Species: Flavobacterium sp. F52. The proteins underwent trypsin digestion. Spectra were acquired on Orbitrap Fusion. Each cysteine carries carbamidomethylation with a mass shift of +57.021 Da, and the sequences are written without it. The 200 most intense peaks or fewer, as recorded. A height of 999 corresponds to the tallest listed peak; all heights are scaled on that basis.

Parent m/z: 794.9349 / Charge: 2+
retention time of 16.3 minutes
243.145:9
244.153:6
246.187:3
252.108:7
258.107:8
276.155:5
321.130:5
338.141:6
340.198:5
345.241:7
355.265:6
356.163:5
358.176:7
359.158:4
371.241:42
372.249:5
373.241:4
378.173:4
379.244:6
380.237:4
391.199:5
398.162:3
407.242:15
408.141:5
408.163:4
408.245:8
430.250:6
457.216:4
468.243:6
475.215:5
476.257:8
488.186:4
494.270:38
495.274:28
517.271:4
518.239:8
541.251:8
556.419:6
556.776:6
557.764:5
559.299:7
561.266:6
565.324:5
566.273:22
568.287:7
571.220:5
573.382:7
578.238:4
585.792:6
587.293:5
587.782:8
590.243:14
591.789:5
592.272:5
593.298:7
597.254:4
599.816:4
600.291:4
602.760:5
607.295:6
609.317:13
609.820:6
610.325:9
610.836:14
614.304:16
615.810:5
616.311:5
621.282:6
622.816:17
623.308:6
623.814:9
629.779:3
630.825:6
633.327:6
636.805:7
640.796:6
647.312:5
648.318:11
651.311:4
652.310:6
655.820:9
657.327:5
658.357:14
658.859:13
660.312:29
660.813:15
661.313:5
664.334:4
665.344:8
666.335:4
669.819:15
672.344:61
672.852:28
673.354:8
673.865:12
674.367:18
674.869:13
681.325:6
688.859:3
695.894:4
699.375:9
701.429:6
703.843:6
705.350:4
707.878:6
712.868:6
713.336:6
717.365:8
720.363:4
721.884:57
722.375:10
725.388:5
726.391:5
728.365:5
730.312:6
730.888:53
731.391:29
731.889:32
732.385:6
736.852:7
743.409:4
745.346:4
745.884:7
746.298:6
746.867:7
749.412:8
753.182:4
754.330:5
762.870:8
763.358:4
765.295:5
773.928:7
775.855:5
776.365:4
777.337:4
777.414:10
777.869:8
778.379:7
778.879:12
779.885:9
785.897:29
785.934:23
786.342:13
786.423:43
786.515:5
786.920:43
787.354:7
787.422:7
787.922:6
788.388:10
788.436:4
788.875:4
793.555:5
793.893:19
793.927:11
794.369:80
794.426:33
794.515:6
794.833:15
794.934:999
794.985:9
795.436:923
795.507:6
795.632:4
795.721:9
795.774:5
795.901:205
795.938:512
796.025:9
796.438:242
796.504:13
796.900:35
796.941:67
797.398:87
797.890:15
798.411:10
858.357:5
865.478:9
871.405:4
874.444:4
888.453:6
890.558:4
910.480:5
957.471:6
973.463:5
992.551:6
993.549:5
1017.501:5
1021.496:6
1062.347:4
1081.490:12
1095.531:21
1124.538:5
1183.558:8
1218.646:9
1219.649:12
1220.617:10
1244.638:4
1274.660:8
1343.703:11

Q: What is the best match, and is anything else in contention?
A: KNKPEQYENIVVK (prob. 0.99)

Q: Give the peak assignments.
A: 701.429 is y6 | 992.551 is y8 +QY | 1218.646 is y10 +PE | 673.865 is y11++ +K | 730.888 is y12++ +N | 243.145 is b2 +KN | 371.241 is b3 +K | 725.388 is b6 +PEQ | 888.453 is b7 +Y | 1017.501 is b8 +E | 566.273 is b9++ +N | 1244.638 is b10 +I | 622.816 is b10++ | 1343.703 is b11 +V | 672.344 is b11++ | 721.884 is b12++ +V | 665.344 is y11-NH3++ | 722.375 is y12-NH3++ | 557.764 is b9-NH3++ | 614.304 is b10-NH3++ | 712.868 is b12-H2O++ | 785.934 is precursor-H2O++ | 786.423 is precursor-NH3++ | 794.934 is precursor++ | 340.198 is internal NKP | 372.249 is b3 M+1 | 672.852 is b11++ M+1 | 673.354 is b11++ M+2 | 674.367 is y11++ M+1 | 674.869 is y11++ M+2 | 731.391 is y12++ M+1 | 731.889 is y12++ M+2 | 732.385 is y12++ M+3 | 786.920 is precursor-NH3++ M+1 | 787.422 is precursor-NH3++ M+2 | 787.922 is precursor-NH3++ M+3 | 795.436 is precursor++ M+1 | 993.549 is y8 M+1 | 1219.649 is y10 M+1
Likely interfering peptide: VGLHSPGYVSNTTEK [z=2] - 276.155 is y2 | 407.242 is b4 | 494.270 is b5 | 910.480 is b9 | 1095.531 is y10